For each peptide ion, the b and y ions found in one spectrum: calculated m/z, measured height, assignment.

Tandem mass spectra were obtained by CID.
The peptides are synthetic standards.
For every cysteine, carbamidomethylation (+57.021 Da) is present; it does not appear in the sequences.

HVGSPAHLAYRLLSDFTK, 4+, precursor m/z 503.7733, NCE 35
147.1128, int 1 "y1"
191.0977, int 1 "b4^2+"
198.1181, int 1 "y3^2+"
237.1346, int 22 "b2"
239.6241, int 2 "b5^2+"
248.1605, int 2 "y2"
267.1452, int 1 "b8^3+"
275.1426, int 1 "b6^2+"
294.1561, int 1 "b3"
327.1906, int 1 "y8^3+"
343.6721, int 64 "b7^2+"
345.1786, int 4 "b10^3+"
355.6896, int 1 "y6^2+"
381.1881, int 6 "b4"
395.2289, int 28 "y3"
397.2123, int 6 "b11^3+"
400.2141, int 22 "b8^2+"
405.2240, int 1 "y10^3+"
412.2316, int 1 "y7^2+"
434.9070, int 4 "b12^3+"
435.7327, int 12 "b9^2+"
442.9187, int 12 "y11^3+"
472.6017, int 3 "b13^3+"
478.2408, int 2 "b5"
488.6050, int 70 "y12^3+"
490.2822, int 5 "y8^2+"
501.6124, int 1 "b14^3+"
510.2558, int 2 "y4"
512.2841, int 1 "y13^3+"
517.2643, int 2 "b10^2+"
539.9547, int 72 "b15^3+"
544.6350, int 38 "y14^3+"
549.2780, int 45 "b6"
571.8138, int 7 "y9^2+"
573.6457, int 9 "y15^3+"
588.9775, int 7 "b16^3+"
595.3149, int 2 "b11^2+"
597.2878, int 5 "y5"
607.3324, int 42 "y10^2+"
625.6756, int 11 "y17^3+"
663.8745, int 100 "y11^2+"
686.3369, int 3 "b7"
708.3989, int 4 "b13^2+"
710.3719, int 2 "y6"
732.4039, int 27 "y12^2+"
751.9150, int 2 "b14^2+"
767.9225, int 6 "y13^2+"
799.4210, int 1 "b8"
809.4285, int 17 "b15^2+"
816.4489, int 13 "y14^2+"
823.4560, int 2 "y7"
859.9648, int 1 "y15^2+"
882.9626, int 10 "b16^2+"
888.4756, int 3 "y16^2+"
933.4865, int 3 "b17^2+"
979.5571, int 1 "y8"
1142.6205, int 1 "y9"
1213.6576, int 1 "y10"
1326.7416, int 1 "y11"

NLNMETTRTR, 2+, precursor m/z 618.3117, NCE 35
175.1190, int 12 "y1"
228.1343, int 40 "b2"
276.1666, int 23 "y2"
317.6852, int 22 "y5^2+"
342.1772, int 29 "b3"
382.2065, int 10 "y6^2+"
432.2677, int 13 "y3"
447.7267, int 26 "y7^2+"
473.2177, int 35 "b4"
480.7320, int 11 "b8^2+"
504.7482, int 75 "y8^2+"
531.2559, int 37 "b9^2+"
533.3154, int 16 "y4"
561.2902, int 54 "y9^2+"
602.2603, int 100 "b5"
634.3631, int 51 "y5"
703.3079, int 18 "b6"
763.4057, int 17 "y6"
804.3557, int 4 "b7"
894.4462, int 17 "y7"
960.4567, int 44 "b8"
1008.4891, int 21 "y8"
1061.5044, int 67 "b9"
1121.5731, int 1 "y9"

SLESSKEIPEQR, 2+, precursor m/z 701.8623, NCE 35
201.1234, int 1 "b2"
303.1775, int 30 "y2"
330.1660, int 4 "b3"
381.1874, int 1 "b7^2+"
386.2034, int 1 "y6^2+"
417.1980, int 2 "b4"
432.2201, int 4 "y3"
437.7295, int 1 "b8^2+"
450.2509, int 3 "y7^2+"
486.2558, int 4 "b9^2+"
493.7669, int 1 "y8^2+"
504.2300, int 4 "b5"
529.2729, int 100 "y4"
537.2829, int 15 "y9^2+"
550.7772, int 1 "b10^2+"
601.8042, int 19 "y10^2+"
632.3250, int 5 "b6"
642.3569, int 35 "y5"
658.3463, int 3 "y11^2+"
761.3676, int 21 "b7"
771.3995, int 51 "y6"
874.4517, int 45 "b8"
899.4945, int 17 "y7"
971.5044, int 1 "b9"
986.5266, int 12 "y8"
1073.5586, int 11 "y9"
1100.5470, int 19 "b10"
1202.6012, int 3 "y10"
1228.6056, int 2 "b11"

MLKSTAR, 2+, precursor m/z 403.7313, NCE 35
175.1190, int 8 "y1"
245.1318, int 15 "b2"
246.1561, int 15 "y2"
281.6690, int 49 "y5^2+"
338.2110, int 21 "y6^2+"
347.2037, int 12 "y3"
373.2268, int 5 "b3"
434.2358, int 77 "y4"
460.2588, int 6 "b4"
561.3065, int 5 "b5"
562.3307, int 100 "y5"
632.3436, int 2 "b6"
675.4148, int 16 "y6"

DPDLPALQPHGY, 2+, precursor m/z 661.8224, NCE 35
213.0870, int 3 "b2"
239.1026, int 1 "y2"
328.1139, int 31 "b3"
376.1616, int 2 "y3"
393.2007, int 1 "y7^2+"
441.1980, int 35 "b4"
473.2143, int 8 "y4"
498.2691, int 2 "y9^2+"
538.2507, int 1 "b5"
542.7747, int 1 "b10^2+"
555.7825, int 1 "y10^2+"
571.2855, int 1 "b11^2+"
601.2729, int 10 "y5"
604.3090, int 2 "y11^2+"
609.2878, int 2 "b6"
714.3569, int 3 "y6"
722.3719, int 11 "b7"
785.3940, int 3 "y7"
850.4305, int 11 "b8"
882.4468, int 100 "y8"
947.4833, int 1 "b9"
995.5309, int 3 "y9"
1084.5422, int 1 "b10"
1110.5579, int 1 "y10"
1141.5636, int 1 "b11"
1207.6106, int 1 "y11"

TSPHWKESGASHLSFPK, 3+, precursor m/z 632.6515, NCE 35
189.0870, int 3 "b2"
212.1030, int 1 "b4^2+"
244.1656, int 14 "y2"
286.1397, int 2 "b3"
296.1787, int 1 "y5^2+"
305.1426, int 1 "b5^2+"
364.7081, int 12 "y6^2+"
369.1901, int 11 "b6^2+"
391.2340, int 12 "y3"
408.2242, int 9 "y7^2+"
423.1987, int 14 "b4"
433.7114, int 5 "b7^2+"
472.2534, int 6 "y9^2+"
477.2274, int 5 "b8^2+"
478.2660, int 16 "y4"
515.7695, int 63 "y10^2+"
541.2567, int 19 "b10^2+"
580.2908, int 12 "y11^2+"
584.7727, int 21 "b11^2+"
591.3501, int 33 "y5"
609.2780, int 20 "b5"
644.3383, int 16 "y12^2+"
653.3022, int 15 "b12^2+"
709.8442, int 11 "b13^2+"
728.4090, int 18 "y6"
737.3729, int 38 "b6"
737.3779, int 38 "y13^2+"
753.3602, int 13 "b14^2+"
805.9073, int 26 "y14^2+"
815.4410, int 14 "y7"
826.8944, int 66 "b15^2+"
854.4337, int 100 "y15^2+"
866.4155, int 53 "b7"
875.4208, int 39 "b16^2+"
886.4781, int 5 "y8"
897.9497, int 3 "y16^2+"
943.4996, int 5 "y9"
953.4476, int 3 "b8"
1010.4690, int 2 "b9"
1030.5316, int 7 "y10"
1081.5061, int 4 "b10"
1159.5742, int 7 "y11"
1168.5382, int 1 "b11"
1287.6692, int 2 "y12"

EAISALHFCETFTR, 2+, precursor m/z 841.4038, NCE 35
276.1666, int 2 "y2"
314.1711, int 3 "b3"
401.2031, int 1 "b4"
423.2350, int 4 "y3"
435.2294, int 1 "b8^2+"
472.2402, int 10 "b5"
480.7158, int 1 "y7^2+"
515.2448, int 1 "b9^2+"
524.2827, int 15 "y4"
549.2453, int 14 "y8^2+"
585.3243, int 6 "b6"
605.7873, int 7 "y9^2+"
630.2899, int 1 "b11^2+"
641.3058, int 6 "y10^2+"
653.3253, int 7 "y5"
684.8219, int 28 "y11^2+"
703.8241, int 1 "b12^2+"
722.3832, int 18 "b7"
741.3639, int 23 "y12^2+"
754.3480, int 2 "b13^2+"
776.8824, int 15 "y13^2+"
813.3560, int 35 "y6"
869.4516, int 10 "b8"
960.4244, int 69 "y7"
1029.4822, int 3 "b9"
1097.4833, int 100 "y8"
1158.5248, int 7 "b10"
1210.5674, int 30 "y9"
1259.5725, int 3 "b11"
1281.6045, int 9 "y10"
1368.6365, int 14 "y11"
1406.6409, int 2 "b12"
1481.7206, int 1 "y12"
1507.6886, int 2 "b13"
1552.7577, int 1 "y13"

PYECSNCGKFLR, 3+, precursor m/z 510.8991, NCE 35
175.1190, int 2 "y1"
218.1394, int 1 "y3^2+"
261.1234, int 11 "b2"
282.1868, int 1 "y4^2+"
288.2030, int 2 "y2"
310.6976, int 1 "y5^2+"
390.1660, int 7 "b3"
390.7129, int 7 "y6^2+"
435.2714, int 11 "y3"
447.7343, int 2 "y7^2+"
491.2504, int 7 "y8^2+"
548.7130, int 1 "b9^2+"
550.1966, int 2 "b4"
563.3664, int 3 "y4"
571.2657, int 19 "y9^2+"
620.3879, int 6 "y5"
622.2472, int 1 "b10^2+"
635.7870, int 100 "y10^2+"
637.2286, int 19 "b5"
678.7892, int 1 "b11^2+"
717.3187, int 72 "y11^2+"
751.2715, int 1 "b6"
780.4185, int 2 "y6"
894.4614, int 1 "y7"
911.3022, int 1 "b7"
968.3237, int 1 "b8"
981.4935, int 2 "y8"
1096.4187, int 1 "b9"
1141.5242, int 1 "y9"
1243.4871, int 1 "b10"
1270.5667, int 1 "y10"

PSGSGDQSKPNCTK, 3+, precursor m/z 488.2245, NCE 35
147.1128, int 1 "y1"
185.0921, int 4 "b2"
242.1135, int 1 "b3"
248.1605, int 1 "y2"
310.1471, int 2 "y5^2+"
329.1456, int 1 "b4"
374.1945, int 3 "y6^2+"
386.1670, int 1 "b5"
408.1911, int 2 "y3"
417.7105, int 2 "y7^2+"
501.1940, int 8 "b6"
528.2413, int 4 "b11^2+"
539.2533, int 2 "y9^2+"
567.7640, int 8 "y10^2+"
611.2800, int 11 "y11^2+"
619.2868, int 20 "y5"
629.2526, int 3 "b7"
639.7908, int 95 "y12^2+"
683.3068, int 100 "y13^2+"
716.2845, int 2 "b8"
747.3818, int 3 "y6"
834.4138, int 1 "y7"
844.3795, int 1 "b9"
962.4724, int 1 "y8"
1077.4994, int 1 "y9"